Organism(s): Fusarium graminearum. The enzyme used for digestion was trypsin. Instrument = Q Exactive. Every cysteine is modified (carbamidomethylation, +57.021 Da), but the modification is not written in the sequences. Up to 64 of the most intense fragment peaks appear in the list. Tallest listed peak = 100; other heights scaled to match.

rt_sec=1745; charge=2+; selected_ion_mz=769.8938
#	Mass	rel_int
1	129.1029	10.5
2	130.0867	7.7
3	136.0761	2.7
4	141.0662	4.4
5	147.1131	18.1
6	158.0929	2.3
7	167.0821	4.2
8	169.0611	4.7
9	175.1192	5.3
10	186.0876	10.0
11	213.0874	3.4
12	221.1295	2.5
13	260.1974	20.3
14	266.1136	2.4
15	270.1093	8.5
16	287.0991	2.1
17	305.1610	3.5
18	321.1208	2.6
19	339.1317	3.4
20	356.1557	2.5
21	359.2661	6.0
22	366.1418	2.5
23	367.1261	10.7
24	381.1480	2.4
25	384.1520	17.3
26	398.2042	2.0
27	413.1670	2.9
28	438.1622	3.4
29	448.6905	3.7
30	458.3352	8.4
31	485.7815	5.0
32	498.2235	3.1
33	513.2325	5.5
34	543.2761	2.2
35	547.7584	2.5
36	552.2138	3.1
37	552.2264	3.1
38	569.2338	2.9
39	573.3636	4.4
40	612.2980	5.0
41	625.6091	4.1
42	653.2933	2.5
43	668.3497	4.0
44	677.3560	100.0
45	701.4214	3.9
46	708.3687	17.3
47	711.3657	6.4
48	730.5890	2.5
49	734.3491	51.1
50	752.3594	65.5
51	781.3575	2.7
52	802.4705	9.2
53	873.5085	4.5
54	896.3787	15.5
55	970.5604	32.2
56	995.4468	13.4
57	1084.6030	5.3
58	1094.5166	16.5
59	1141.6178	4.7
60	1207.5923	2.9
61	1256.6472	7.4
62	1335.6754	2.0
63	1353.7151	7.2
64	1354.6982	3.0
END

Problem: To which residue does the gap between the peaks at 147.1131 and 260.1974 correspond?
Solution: Subtraction gives 113.0843, which matches the residue mass of leucine or isoleucine (L/I) (113.0841).

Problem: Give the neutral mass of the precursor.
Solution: Using (m/z − 1.00728) × 2, the mass is 1537.773 Da.

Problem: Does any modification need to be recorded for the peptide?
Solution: Yes. On the peptide: deamidation on N4.

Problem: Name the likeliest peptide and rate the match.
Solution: ANPN[Deamidated]GNPATQDVVIK
Estimated probability: 99%
Competing matches: -

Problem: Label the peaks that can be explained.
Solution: y(1)-H2O 129.1029 | y(1)-NH3 130.0867 | y(1) 147.1131 | a(2) 158.0929 | b(2)-NH3 169.0611 | b(2) 186.0876 | int. PN[Deamidated] 213.0874 | y(2) 260.1974 | b(3)-NH3 266.1136 | int. PN[Deamidated]G 270.1093 | int. N[Deamidated]GN 287.0991 | y(3) 359.2661 | int. NPN[Deamidated]G 384.1520 | int. PATQ 398.2042 | b(5)-NH3 438.1622 | y(4) 458.3352 | y(9)++ 485.7815 | int. PATQD 513.2325 | b(6) 569.2338 | y(5) 573.3636 | int. PATQDV 612.2980 | y(13)-H2O++ 668.3497 | y(13)++ 677.3560 | y(6) 701.4214 | y(7) 802.4705 | y(8) 873.5085 | y(9) 970.5604 | y(10) 1084.6030 | y(11) 1141.6178 | y(12) 1256.6472 | y(13) 1353.7151

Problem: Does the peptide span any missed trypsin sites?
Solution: The peptide contains none.

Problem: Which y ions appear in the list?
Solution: y1, y2, y3, y4, y5, y6, y7, y8, y9, y10, y11, y12 and y13.

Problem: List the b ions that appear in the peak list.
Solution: b2 and b6.

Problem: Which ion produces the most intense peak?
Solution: m/z 677.3560: y(13)++, the last 13 residues (PNGNPATQDVVIK), charge 2+.